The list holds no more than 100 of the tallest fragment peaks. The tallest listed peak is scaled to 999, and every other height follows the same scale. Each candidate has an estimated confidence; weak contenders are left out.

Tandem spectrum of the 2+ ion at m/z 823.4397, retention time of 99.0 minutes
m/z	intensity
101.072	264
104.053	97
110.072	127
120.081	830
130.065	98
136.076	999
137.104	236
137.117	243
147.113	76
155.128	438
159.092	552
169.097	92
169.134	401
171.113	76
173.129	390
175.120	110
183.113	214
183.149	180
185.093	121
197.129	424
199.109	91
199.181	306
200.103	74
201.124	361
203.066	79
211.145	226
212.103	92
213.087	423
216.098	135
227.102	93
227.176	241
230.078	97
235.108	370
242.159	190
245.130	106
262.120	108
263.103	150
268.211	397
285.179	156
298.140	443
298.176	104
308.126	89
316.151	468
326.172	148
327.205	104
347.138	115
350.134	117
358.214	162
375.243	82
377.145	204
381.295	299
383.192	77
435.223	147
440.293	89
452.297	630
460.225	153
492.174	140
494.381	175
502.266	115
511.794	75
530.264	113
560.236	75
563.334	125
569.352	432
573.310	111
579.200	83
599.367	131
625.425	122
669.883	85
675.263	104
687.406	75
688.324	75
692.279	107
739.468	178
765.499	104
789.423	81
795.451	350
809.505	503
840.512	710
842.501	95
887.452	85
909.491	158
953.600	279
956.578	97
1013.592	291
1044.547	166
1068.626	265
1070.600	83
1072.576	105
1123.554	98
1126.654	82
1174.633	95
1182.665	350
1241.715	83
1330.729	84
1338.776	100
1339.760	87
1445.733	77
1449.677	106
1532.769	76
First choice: SGYPDIGFPLFPLSK[Label:13C(6)15N(2)], very strong, 99%
PTMs: a heavy SILAC label on K15
Cleavages seen: 9 of 14
Species: Homo sapiens
Neutral mass: 1644.865 Da
Stretches of unproven order: S1-Y3, D5-I6, P9-L10, P12-L13
Fragment matches: [(120.081, "F immonium"), (136.076, "Y immonium"), (137.117, "y1-H2O"), (155.128, "y1"), (242.159, "y2"), (298.176, "internal PLS"), (308.126, "b3"), (326.172, "internal PDI"), (358.214, "internal FPL"), (383.192, "internal PDIG"), (452.297, "y4"), (530.264, "internal PDIGF"), (599.367, "y5"), (669.883, "y12++"), (809.505, "y7"), (956.578, "y8"), (1013.592, "y9"), (1241.715, "y11"), (1338.776, "y12")]

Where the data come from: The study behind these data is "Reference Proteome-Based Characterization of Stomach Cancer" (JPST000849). The material is from Homo sapiens. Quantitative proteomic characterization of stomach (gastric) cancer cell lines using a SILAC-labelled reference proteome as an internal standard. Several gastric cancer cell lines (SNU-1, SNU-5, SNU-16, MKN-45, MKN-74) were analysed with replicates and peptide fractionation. Conditions of this sample: strain: SNU-1; material: cells; health: stomach cancer; fraction: fraction 7. For digestion, trypsin was used. The peptide ions were fragmented by HCD; the mass spectrometer was Q Exactive.